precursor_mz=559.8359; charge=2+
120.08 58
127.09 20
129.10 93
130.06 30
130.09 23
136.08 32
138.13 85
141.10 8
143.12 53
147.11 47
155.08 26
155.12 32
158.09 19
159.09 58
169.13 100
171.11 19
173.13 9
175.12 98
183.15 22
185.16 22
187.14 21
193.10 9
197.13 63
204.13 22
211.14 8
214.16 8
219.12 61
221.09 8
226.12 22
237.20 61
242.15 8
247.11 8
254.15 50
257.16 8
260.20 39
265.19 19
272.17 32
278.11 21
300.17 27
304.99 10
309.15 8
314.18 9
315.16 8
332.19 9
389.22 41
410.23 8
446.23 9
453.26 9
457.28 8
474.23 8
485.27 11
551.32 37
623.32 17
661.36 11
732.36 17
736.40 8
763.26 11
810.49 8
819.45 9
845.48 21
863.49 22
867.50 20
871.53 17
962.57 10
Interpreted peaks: 175.12 is y1, 863.49 is y7, 962.57 is y8, 661.36 is b5, 845.48 is b7, 158.09 is y1-NH3, 257.16 is y2-NH3, 551.32 is precursor-NH3^2, 136.08 is imm. Y
First choice: RVLEYLAVR (98%)
Theoretical neutral mass: 1117.6608 Da
Precursor error: -3.2 ppm
Cleavages seen: 5 of 8
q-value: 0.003
Protein match: Lon protease homolog 2, peroxisomal (Lonp2, Q9DBN5)
Residues whose order the peaks leave open: L3-Y5, L6-A7

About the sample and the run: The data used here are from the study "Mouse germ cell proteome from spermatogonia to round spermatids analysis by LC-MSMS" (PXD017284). Derived from Mus musculus. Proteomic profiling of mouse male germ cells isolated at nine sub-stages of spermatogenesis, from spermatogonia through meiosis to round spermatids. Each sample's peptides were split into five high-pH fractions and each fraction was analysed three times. Lysis in urea/thiourea/SDS buffer, DTT reduction, IAM alkylation, trypsin digestion; high-pH reversed-phase fractionation into five fractions; Ultimate 3000 nanoLC with Q Exactive HF data-dependent MS/MS. Conditions of this sample: material: male germ cells; fraction: fraction 5. The digesting enzyme was trypsin. The mass spectrometer used was Q Exactive HF, with HCD as the fragmentation method.